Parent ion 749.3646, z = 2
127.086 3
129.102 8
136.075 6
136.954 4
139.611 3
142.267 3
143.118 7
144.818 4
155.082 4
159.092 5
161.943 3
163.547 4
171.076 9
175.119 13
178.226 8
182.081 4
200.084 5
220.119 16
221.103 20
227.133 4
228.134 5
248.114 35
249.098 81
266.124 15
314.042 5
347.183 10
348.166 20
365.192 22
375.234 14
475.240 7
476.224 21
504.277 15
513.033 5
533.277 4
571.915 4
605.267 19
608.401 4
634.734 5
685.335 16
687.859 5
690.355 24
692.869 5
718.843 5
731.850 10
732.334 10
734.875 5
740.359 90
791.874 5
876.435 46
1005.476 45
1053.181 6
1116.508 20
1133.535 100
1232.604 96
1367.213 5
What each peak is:
175.119 y1
375.234 y3
504.277 y4
690.355 y5
876.435 y6
1005.476 y7
1133.535 y8
1232.604 y9
685.335 y10^2
266.124 b2
365.192 b3
1116.508 y8-NH3
248.114 b2-H2O
249.098 b2-NH3
347.183 b3-H2O
348.166 b3-NH3
475.240 b4-H2O
476.224 b4-NH3
605.267 b5-NH3
740.359 precursor-H2O^2
228.134 internal VQ
159.092 W immonium
ID: QHVQEWWELSR
Confidence: 0.99
Modifications: none
Elemental formula: C68H96N20O19
Theoretical neutral mass: 1496.7161 Da
Mass error: -0.9 ppm
Backbone bonds with an ion: 9 of 10
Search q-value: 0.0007
Observed mass: 1496.715 Da
Stretches of unproven order: L9-S10

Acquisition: Biological source: Homo sapiens. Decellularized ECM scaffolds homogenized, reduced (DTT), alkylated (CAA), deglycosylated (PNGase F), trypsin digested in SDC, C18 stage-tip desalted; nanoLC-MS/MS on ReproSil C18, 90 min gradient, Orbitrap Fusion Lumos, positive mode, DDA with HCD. Proteolysis was carried out with trypsin. For these measurements the instrument was Orbitrap Fusion Lumos and fragmentation was done by HCD.